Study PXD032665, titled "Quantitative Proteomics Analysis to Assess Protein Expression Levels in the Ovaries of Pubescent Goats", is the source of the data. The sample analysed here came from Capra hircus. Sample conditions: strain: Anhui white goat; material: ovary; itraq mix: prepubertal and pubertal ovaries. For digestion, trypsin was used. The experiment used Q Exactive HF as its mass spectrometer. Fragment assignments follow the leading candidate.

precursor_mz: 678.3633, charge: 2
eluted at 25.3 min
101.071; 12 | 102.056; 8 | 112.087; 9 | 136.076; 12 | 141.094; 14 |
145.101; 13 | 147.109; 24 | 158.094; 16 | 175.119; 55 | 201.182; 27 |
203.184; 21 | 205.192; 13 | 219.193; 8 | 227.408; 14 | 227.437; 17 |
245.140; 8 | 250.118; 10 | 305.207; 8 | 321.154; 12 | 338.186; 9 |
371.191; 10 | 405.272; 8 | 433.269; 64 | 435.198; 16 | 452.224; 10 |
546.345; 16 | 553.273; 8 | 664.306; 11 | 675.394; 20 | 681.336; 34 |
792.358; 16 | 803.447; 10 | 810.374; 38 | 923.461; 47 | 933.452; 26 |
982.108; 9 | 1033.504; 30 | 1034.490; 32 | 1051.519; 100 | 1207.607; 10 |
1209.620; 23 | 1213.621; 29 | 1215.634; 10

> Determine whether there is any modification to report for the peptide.
Yes, it carries an iTRAQ 8-plex tag on the N-terminus.

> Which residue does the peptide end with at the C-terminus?
Arginine, R.

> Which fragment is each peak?
101.071,imm(Q)
102.056,imm(E)
112.087,imm(R-NH3)
136.076,imm(Y)
158.094,y1-NH3+
175.119,y1+
321.154,y2-NH3+
338.186,y2+
371.191,int. LEQ
405.272,a1+
433.269,b1+
435.198,y3-NH3+
452.224,y3+
546.345,b2+
553.273,y4+
664.306,y5-NH3+
675.394,b3+
681.336,y5+
792.358,y6-H2O+
803.447,b4+
810.374,y6+
923.461,y7+

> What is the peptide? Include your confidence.
[+304.2054]-QLEQTNYR
How sure: secure, 99%

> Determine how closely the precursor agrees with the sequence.
A theoretical m/z of 678.3647 puts the error at -2.0 ppm.

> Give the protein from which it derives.
Myeloid differentiation primary response protein MyD88 (A0A8C2PLB2), residues 255 to 262 (other genes whose proteins hold it: 3).

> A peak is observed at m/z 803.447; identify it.
Ion b4+ is the peak at m/z 803.447: the first 4 residues (QLEQ), charge 1+.

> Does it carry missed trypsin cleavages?
No missed cleavages.